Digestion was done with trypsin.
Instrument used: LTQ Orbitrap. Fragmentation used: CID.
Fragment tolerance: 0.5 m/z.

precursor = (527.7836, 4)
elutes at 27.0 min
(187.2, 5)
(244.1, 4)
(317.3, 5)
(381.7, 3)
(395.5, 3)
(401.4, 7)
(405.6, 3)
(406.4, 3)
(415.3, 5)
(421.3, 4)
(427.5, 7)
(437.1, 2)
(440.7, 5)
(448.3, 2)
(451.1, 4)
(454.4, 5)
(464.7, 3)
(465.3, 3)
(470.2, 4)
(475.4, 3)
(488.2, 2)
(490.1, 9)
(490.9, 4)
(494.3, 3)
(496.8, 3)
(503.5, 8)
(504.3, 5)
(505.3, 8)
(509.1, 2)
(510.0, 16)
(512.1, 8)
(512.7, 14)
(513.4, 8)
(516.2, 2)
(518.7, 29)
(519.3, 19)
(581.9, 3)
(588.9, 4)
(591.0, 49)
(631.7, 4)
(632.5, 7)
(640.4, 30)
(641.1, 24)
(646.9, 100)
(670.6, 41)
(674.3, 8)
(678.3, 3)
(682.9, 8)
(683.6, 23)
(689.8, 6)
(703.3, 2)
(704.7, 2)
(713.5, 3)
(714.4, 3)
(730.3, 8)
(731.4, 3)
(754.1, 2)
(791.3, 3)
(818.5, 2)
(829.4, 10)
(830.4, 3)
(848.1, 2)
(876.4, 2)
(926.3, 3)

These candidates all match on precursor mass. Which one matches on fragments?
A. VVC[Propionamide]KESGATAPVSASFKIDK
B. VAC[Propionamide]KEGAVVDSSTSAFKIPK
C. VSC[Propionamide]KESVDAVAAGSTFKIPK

Option B: VAC[Propionamide]KEGAVVDSSTSAFKIPK.

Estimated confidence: highly likely, 85%
Annotation:
- y2, 244.1
- y5, 632.5
- y9++, 490.1
- y11++, 591.0
- y12++, 640.4
- y15++, 754.1
- y16++, 818.5
- y18+++, 646.9
- y19+++, 670.6
- b7, 730.3
- b8, 829.4
- b10-H2O++, 513.4
- b7 isotope, 731.4
- b8 isotope, 830.4